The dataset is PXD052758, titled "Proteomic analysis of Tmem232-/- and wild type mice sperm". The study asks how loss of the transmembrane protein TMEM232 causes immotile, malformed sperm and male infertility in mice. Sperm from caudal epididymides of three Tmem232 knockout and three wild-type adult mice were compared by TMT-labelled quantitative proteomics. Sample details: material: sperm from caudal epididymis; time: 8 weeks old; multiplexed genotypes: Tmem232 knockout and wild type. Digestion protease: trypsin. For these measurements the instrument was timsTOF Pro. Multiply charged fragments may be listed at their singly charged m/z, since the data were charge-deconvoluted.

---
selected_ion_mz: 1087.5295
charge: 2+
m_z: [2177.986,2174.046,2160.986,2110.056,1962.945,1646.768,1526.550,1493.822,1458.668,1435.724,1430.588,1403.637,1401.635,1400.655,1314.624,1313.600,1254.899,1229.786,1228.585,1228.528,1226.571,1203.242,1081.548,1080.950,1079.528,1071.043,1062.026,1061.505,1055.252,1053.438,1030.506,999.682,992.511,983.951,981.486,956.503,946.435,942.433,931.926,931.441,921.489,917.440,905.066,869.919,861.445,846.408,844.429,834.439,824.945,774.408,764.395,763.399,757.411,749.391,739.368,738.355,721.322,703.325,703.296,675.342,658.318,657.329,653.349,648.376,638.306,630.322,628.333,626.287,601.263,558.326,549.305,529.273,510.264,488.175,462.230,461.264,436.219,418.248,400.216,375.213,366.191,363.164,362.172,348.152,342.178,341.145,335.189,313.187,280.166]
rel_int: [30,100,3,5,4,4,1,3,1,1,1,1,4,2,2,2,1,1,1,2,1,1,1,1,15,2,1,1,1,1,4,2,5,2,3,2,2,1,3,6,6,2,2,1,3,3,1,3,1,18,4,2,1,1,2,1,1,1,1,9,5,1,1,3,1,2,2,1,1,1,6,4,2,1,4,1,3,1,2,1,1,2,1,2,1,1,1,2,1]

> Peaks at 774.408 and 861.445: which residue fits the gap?
Subtraction gives 87.037, which matches the residue mass of serine (S) (87.032).

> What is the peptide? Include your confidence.
NVVSQFVSSM(ox)SASADVLAMSK (prob. 99%)

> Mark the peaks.
313.187	b3
348.152	y3-NH3
363.164	SQF internal
400.216	b4
436.219	y4
510.264	b5-H2O
549.305	y5
648.376	y6
657.329	b6-H2O
658.318	b6-NH3
675.342	b6
763.399	y7
774.408	b7
834.439	y8
844.429	b8-NH3
861.445	b8
921.489	y9
931.441	y18^2+
992.511	y10
1030.506	y20^2+
1079.528	y11
1226.571	y12
1313.600	y13
1400.655	y14
1646.768	y16
2174.046	p

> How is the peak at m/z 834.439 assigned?
m/z 834.439 = y8; the last 8 residues (ADVLAMSK), charge 1+.

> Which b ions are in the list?
b3, b4, b6, b7 and b8.